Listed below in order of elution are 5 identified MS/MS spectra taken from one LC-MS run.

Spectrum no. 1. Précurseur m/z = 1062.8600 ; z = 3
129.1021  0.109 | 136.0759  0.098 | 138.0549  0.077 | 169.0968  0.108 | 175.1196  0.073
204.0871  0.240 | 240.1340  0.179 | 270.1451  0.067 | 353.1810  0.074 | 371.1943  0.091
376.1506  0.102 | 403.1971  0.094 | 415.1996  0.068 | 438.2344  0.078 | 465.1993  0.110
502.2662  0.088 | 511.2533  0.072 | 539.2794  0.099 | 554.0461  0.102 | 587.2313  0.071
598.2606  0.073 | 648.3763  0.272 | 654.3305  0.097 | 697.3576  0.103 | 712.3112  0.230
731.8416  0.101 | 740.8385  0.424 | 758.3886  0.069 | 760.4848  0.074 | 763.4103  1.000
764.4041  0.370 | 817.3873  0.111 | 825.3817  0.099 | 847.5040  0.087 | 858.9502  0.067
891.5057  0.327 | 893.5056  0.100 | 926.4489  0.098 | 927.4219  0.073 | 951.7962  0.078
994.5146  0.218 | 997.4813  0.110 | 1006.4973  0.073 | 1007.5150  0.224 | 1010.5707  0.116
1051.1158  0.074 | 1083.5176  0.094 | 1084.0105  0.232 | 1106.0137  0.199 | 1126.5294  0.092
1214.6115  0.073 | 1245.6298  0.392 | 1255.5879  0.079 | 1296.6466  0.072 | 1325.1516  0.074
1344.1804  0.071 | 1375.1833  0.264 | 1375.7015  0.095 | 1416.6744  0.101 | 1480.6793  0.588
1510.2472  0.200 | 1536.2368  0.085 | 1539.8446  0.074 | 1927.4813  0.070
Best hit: PAPTATSAPVKPGPALSYPQEEATLNEM[Oxidation]FR
Estimated probability: 90%
Molecular formula: C141H220N36O46S
Bonds covered: 13 of 29
Marked peaks:
129.1021  0.109 = ? | 136.0759  0.098 = immonium Y | 138.0549  0.077 = ? | 169.0968  0.108 = b2 | 175.1196  0.073 = y1
204.0871  0.240 = ? | 240.1340  0.179 = ? | 270.1451  0.067 = int(APT) | 353.1810  0.074 = ? | 371.1943  0.091 = int(PTAT)
376.1506  0.102 = ? | 403.1971  0.094 = ? | 415.1996  0.068 = ? | 438.2344  0.078 = b5 | 465.1993  0.110 = ?
502.2662  0.088 = ? | 511.2533  0.072 = ? | 539.2794  0.099 = b6 | 554.0461  0.102 = ? | 587.2313  0.071 = ?
598.2606  0.073 = y4 | 648.3763  0.272 = ? | 654.3305  0.097 = ? | 697.3576  0.103 = b8 | 712.3112  0.230 = y5
731.8416  0.101 = y12-18^2 | 740.8385  0.424 = y12^2 | 758.3886  0.069 = ? | 760.4848  0.074 = ? | 763.4103  1.000 = b17-18^2
764.4041  0.370 = ? | 817.3873  0.111 = ? | 825.3817  0.099 = y6 | 847.5040  0.087 = ? | 858.9502  0.067 = ?
891.5057  0.327 = ? | 893.5056  0.100 = ? | 926.4489  0.098 = y7 | 927.4219  0.073 = ? | 951.7962  0.078 = ?
994.5146  0.218 = ? | 997.4813  0.110 = y8 | 1006.4973  0.073 = ? | 1007.5150  0.224 = ? | 1010.5707  0.116 = ?
1051.1158  0.074 = ? | 1083.5176  0.094 = y19^2 | 1084.0105  0.232 = y19^2+i | 1106.0137  0.199 = ? | 1126.5294  0.092 = y9
1214.6115  0.073 = ? | 1245.6298  0.392 = y22^2 | 1255.5879  0.079 = ? | 1296.6466  0.072 = ? | 1325.1516  0.074 = ?
1344.1804  0.071 = ? | 1375.1833  0.264 = y25^2 | 1375.7015  0.095 = ? | 1416.6744  0.101 = y12-64 | 1480.6793  0.588 = y12
1510.2472  0.200 = ? | 1536.2368  0.085 = y29-18^2 | 1539.8446  0.074 = ? | 1927.4813  0.070 = ?

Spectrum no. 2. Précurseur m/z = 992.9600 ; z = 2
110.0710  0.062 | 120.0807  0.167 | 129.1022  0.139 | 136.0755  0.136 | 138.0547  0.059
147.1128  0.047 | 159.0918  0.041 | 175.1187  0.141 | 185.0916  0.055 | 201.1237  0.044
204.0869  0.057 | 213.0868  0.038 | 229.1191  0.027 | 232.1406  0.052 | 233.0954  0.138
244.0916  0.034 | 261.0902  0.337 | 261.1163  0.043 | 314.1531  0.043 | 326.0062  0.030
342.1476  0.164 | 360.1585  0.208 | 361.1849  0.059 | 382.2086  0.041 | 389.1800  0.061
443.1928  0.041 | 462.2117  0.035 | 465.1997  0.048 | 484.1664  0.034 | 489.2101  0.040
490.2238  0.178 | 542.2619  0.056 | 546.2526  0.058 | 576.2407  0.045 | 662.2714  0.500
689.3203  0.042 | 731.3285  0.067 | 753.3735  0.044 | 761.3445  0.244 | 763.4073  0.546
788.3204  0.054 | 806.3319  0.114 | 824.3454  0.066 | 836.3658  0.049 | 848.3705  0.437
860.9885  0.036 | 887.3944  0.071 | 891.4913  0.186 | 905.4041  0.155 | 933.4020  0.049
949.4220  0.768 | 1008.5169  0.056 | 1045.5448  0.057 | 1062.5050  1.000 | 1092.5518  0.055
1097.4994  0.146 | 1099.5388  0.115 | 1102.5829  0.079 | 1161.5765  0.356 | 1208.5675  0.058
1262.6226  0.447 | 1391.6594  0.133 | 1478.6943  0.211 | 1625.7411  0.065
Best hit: Q[Deamidated]MVFSETVITSVGDEEGR
Estimated probability: 99%
Molecular formula: C83H133N21O33S
Bonds covered: 15 of 17
Marked peaks:
110.0710  0.062 = ? | 120.0807  0.167 = immonium F | 129.1022  0.139 = ? | 136.0755  0.136 = ? | 138.0547  0.059 = ?
147.1128  0.047 = ? | 159.0918  0.041 = ? | 175.1187  0.141 = y1 | 185.0916  0.055 = ? | 201.1237  0.044 = int(TV)
204.0869  0.057 = ? | 213.0868  0.038 = ? | 229.1191  0.027 = ? | 232.1406  0.052 = y2 | 233.0954  0.138 = a2
244.0916  0.034 = ? | 261.0902  0.337 = b2 | 261.1163  0.043 = ? | 314.1531  0.043 = ? | 326.0062  0.030 = ?
342.1476  0.164 = b3-18 | 360.1585  0.208 = b3 | 361.1849  0.059 = y3 | 382.2086  0.041 = ? | 389.1800  0.061 = ?
443.1928  0.041 = ? | 462.2117  0.035 = ? | 465.1997  0.048 = int(FSET) | 484.1664  0.034 = ? | 489.2101  0.040 = b4-18
490.2238  0.178 = y4 | 542.2619  0.056 = ? | 546.2526  0.058 = ? | 576.2407  0.045 = b5-18 | 662.2714  0.500 = y6
689.3203  0.042 = ? | 731.3285  0.067 = y14-17^2 | 753.3735  0.044 = ? | 761.3445  0.244 = y7 | 763.4073  0.546 = ?
788.3204  0.054 = ? | 806.3319  0.114 = b7-18 | 824.3454  0.066 = b7 | 836.3658  0.049 = ? | 848.3705  0.437 = y8
860.9885  0.036 = ? | 887.3944  0.071 = ? | 891.4913  0.186 = ? | 905.4041  0.155 = b8-18 | 933.4020  0.049 = ?
949.4220  0.768 = y9 | 1008.5169  0.056 = ? | 1045.5448  0.057 = ? | 1062.5050  1.000 = y10 | 1092.5518  0.055 = ?
1097.4994  0.146 = ? | 1099.5388  0.115 = ? | 1102.5829  0.079 = ? | 1161.5765  0.356 = y11 | 1208.5675  0.058 = ?
1262.6226  0.447 = y12 | 1391.6594  0.133 = y13 | 1478.6943  0.211 = y14 | 1625.7411  0.065 = y15

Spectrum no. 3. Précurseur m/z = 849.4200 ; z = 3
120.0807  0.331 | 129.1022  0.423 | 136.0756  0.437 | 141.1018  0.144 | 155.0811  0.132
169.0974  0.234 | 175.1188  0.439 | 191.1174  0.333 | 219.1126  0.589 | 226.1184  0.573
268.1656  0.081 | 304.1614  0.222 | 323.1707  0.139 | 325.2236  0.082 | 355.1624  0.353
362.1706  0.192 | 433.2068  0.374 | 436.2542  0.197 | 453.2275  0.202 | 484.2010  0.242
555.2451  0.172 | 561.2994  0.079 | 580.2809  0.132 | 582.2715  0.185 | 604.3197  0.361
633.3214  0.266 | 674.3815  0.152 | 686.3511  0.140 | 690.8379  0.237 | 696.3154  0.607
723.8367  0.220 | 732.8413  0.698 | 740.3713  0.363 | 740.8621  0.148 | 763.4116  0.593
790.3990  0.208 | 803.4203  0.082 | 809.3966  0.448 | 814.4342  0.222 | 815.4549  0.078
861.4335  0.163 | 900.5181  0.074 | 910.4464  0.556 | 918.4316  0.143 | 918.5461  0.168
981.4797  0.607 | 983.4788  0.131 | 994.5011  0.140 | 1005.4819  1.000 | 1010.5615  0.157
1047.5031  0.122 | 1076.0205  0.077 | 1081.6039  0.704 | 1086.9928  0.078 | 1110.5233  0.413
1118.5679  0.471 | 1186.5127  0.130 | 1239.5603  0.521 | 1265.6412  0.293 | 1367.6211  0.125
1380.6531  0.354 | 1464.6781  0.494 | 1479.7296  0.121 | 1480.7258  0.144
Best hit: APVKPGPALSYPQEEATLNEMFR at M+1
Estimated probability: 90%
Molecular formula: C114H177N29O35S
Bonds covered: 14 of 22
Marked peaks:
120.0807  0.331 = immonium F | 129.1022  0.423 = ? | 136.0756  0.437 = immonium Y | 141.1018  0.144 = a2 | 155.0811  0.132 = int(PG)
169.0974  0.234 = b2 | 175.1188  0.439 = y1 | 191.1174  0.333 = ? | 219.1126  0.589 = ? | 226.1184  0.573 = int(PQ)
268.1656  0.081 = b3 | 304.1614  0.222 = ? | 323.1707  0.139 = int(PGPA) | 325.2236  0.082 = int(PVK) | 355.1624  0.353 = int(PQE)
362.1706  0.192 = ? | 433.2068  0.374 = ? | 436.2542  0.197 = int(PGPAL) | 453.2275  0.202 = y3 | 484.2010  0.242 = int(PQEE)
555.2451  0.172 = ? | 561.2994  0.079 = ? | 580.2809  0.132 = ? | 582.2715  0.185 = y4 | 604.3197  0.361 = ?
633.3214  0.266 = ? | 674.3815  0.152 = ? | 686.3511  0.140 = ? | 690.8379  0.237 = ? | 696.3154  0.607 = y5
723.8367  0.220 = y12-18^2 | 732.8413  0.698 = y12^2 | 740.3713  0.363 = ? | 740.8621  0.148 = ? | 763.4116  0.593 = ?
790.3990  0.208 = ? | 803.4203  0.082 = ? | 809.3966  0.448 = y6 | 814.4342  0.222 = ? | 815.4549  0.078 = ?
861.4335  0.163 = ? | 900.5181  0.074 = ? | 910.4464  0.556 = y7 | 918.4316  0.143 = ? | 918.5461  0.168 = b10
981.4797  0.607 = y8 | 983.4788  0.131 = ? | 994.5011  0.140 = ? | 1005.4819  1.000 = ? | 1010.5615  0.157 = ?
1047.5031  0.122 = ? | 1076.0205  0.077 = ? | 1081.6039  0.704 = b11 | 1086.9928  0.078 = ? | 1110.5233  0.413 = y9
1118.5679  0.471 = ? | 1186.5127  0.130 = ? | 1239.5603  0.521 = y10 | 1265.6412  0.293 = ? | 1367.6211  0.125 = y11
1380.6531  0.354 = ? | 1464.6781  0.494 = y12 | 1479.7296  0.121 = ? | 1480.7258  0.144 = ?

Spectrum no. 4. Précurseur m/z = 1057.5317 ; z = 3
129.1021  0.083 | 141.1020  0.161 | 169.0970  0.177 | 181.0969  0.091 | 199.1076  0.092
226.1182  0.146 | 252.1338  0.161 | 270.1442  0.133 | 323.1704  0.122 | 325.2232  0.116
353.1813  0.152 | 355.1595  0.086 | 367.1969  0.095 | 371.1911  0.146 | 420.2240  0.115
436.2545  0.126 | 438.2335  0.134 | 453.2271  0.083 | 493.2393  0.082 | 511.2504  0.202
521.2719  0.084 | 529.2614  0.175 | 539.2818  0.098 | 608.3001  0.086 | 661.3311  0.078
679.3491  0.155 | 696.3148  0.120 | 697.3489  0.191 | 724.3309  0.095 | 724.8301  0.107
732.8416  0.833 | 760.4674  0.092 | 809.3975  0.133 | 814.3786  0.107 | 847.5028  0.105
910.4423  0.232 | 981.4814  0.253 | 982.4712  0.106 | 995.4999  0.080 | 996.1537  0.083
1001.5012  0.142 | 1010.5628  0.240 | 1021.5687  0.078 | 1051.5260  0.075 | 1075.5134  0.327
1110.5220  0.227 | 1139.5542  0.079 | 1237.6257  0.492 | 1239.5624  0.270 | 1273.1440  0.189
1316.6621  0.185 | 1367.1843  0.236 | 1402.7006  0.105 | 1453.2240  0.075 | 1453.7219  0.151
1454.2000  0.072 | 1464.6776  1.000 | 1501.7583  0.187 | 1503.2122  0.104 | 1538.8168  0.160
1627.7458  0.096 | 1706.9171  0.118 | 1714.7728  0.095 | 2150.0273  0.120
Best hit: PAPTATSAPVKPGPALSYPQEEATLNEMFR
Estimated probability: 99%
Molecular formula: C141H220N36O45S
Bonds covered: 19 of 29
Marked peaks:
129.1021  0.083 = ? | 141.1020  0.161 = a2 | 169.0970  0.177 = b2 | 181.0969  0.091 = int(PT-18) | 199.1076  0.092 = int(PT)
226.1182  0.146 = int(PQ) | 252.1338  0.161 = int(PGP) | 270.1442  0.133 = int(APT) | 323.1704  0.122 = int(PGPA) | 325.2232  0.116 = int(PVK)
353.1813  0.152 = ? | 355.1595  0.086 = int(PQE) | 367.1969  0.095 = b4 | 371.1911  0.146 = int(PTAT) | 420.2240  0.115 = b5-18
436.2545  0.126 = int(PGPAL) | 438.2335  0.134 = b5 | 453.2271  0.083 = y3 | 493.2393  0.082 = ? | 511.2504  0.202 = ?
521.2719  0.084 = b6-18 | 529.2614  0.175 = int(PTATSA) | 539.2818  0.098 = b6 | 608.3001  0.086 = b7-18 | 661.3311  0.078 = ?
679.3491  0.155 = b8-18 | 696.3148  0.120 = y5 | 697.3489  0.191 = b8 | 724.3309  0.095 = y12-17^2 | 724.8301  0.107 = y12-17^2+i
732.8416  0.833 = y12^2 | 760.4674  0.092 = ? | 809.3975  0.133 = y6 | 814.3786  0.107 = y13^2 | 847.5028  0.105 = ?
910.4423  0.232 = y7 | 981.4814  0.253 = y8 | 982.4712  0.106 = ? | 995.4999  0.080 = ? | 996.1537  0.083 = ?
1001.5012  0.142 = y28^3 | 1010.5628  0.240 = ? | 1021.5687  0.078 = b11 | 1051.5260  0.075 = p-18^3 | 1075.5134  0.327 = y19^2
1110.5220  0.227 = y9 | 1139.5542  0.079 = y20^2 | 1237.6257  0.492 = y22^2 | 1239.5624  0.270 = y10 | 1273.1440  0.189 = y23^2
1316.6621  0.185 = y24^2 | 1367.1843  0.236 = y25^2 | 1402.7006  0.105 = y26^2 | 1453.2240  0.075 = y27^2 | 1453.7219  0.151 = y27^2+i
1454.2000  0.072 = ? | 1464.6776  1.000 = y12 | 1501.7583  0.187 = y28^2 | 1503.2122  0.104 = ? | 1538.8168  0.160 = ?
1627.7458  0.096 = y13 | 1706.9171  0.118 = b18 | 1714.7728  0.095 = y14 | 2150.0273  0.120 = y19

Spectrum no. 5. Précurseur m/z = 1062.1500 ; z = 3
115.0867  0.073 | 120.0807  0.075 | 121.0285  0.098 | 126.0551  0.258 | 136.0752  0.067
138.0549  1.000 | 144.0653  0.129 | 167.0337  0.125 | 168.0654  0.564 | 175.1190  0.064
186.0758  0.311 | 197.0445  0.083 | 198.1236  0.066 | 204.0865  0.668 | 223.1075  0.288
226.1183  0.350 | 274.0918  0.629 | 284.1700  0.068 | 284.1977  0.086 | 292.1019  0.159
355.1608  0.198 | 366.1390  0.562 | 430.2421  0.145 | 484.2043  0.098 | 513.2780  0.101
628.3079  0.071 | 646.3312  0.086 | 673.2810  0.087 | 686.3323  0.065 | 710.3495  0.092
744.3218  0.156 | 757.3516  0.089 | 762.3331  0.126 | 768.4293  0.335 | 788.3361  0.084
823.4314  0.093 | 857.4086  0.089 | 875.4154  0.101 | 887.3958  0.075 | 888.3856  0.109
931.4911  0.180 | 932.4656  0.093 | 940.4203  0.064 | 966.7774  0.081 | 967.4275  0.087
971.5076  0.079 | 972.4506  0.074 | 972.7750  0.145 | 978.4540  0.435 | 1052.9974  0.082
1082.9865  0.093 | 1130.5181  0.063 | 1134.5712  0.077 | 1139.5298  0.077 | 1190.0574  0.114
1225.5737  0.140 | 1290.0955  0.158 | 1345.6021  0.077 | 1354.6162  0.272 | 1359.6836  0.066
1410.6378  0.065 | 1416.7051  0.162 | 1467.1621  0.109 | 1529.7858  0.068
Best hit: SYPQEEATLNEMFREVEELMEDTQHK at M+1
Estimated probability: 90%
Molecular formula: C135H207N35O50S2
Bonds covered: 13 of 25
Marked peaks:
115.0867  0.073 = ? | 120.0807  0.075 = immonium F | 121.0285  0.098 = ? | 126.0551  0.258 = ? | 136.0752  0.067 = immonium Y
138.0549  1.000 = ? | 144.0653  0.129 = ? | 167.0337  0.125 = ? | 168.0654  0.564 = ? | 175.1190  0.064 = ?
186.0758  0.311 = ? | 197.0445  0.083 = ? | 198.1236  0.066 = ? | 204.0865  0.668 = ? | 223.1075  0.288 = a2
226.1183  0.350 = ? | 274.0918  0.629 = ? | 284.1700  0.068 = y2 | 284.1977  0.086 = ? | 292.1019  0.159 = ?
355.1608  0.198 = ? | 366.1390  0.562 = ? | 430.2421  0.145 = ? | 484.2043  0.098 = ? | 513.2780  0.101 = y4
628.3079  0.071 = y5 | 646.3312  0.086 = ? | 673.2810  0.087 = ? | 686.3323  0.065 = ? | 710.3495  0.092 = ?
744.3218  0.156 = ? | 757.3516  0.089 = y6 | 762.3331  0.126 = ? | 768.4293  0.335 = ? | 788.3361  0.084 = ?
823.4314  0.093 = ? | 857.4086  0.089 = ? | 875.4154  0.101 = ? | 887.3958  0.075 = ? | 888.3856  0.109 = y7
931.4911  0.180 = ? | 932.4656  0.093 = ? | 940.4203  0.064 = ? | 966.7774  0.081 = ? | 967.4275  0.087 = ?
971.5076  0.079 = ? | 972.4506  0.074 = ? | 972.7750  0.145 = ? | 978.4540  0.435 = y24^3 | 1052.9974  0.082 = ?
1082.9865  0.093 = y17^2 | 1130.5181  0.063 = y9 | 1134.5712  0.077 = ? | 1139.5298  0.077 = y18^2 | 1190.0574  0.114 = y19^2
1225.5737  0.140 = y20^2 | 1290.0955  0.158 = y21^2 | 1345.6021  0.077 = y22-18^2 | 1354.6162  0.272 = y22^2 | 1359.6836  0.066 = ?
1410.6378  0.065 = ? | 1416.7051  0.162 = ? | 1467.1621  0.109 = y24^2 | 1529.7858  0.068 = ?

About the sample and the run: Sample species: Homo sapiens. Fragmentation by HCD.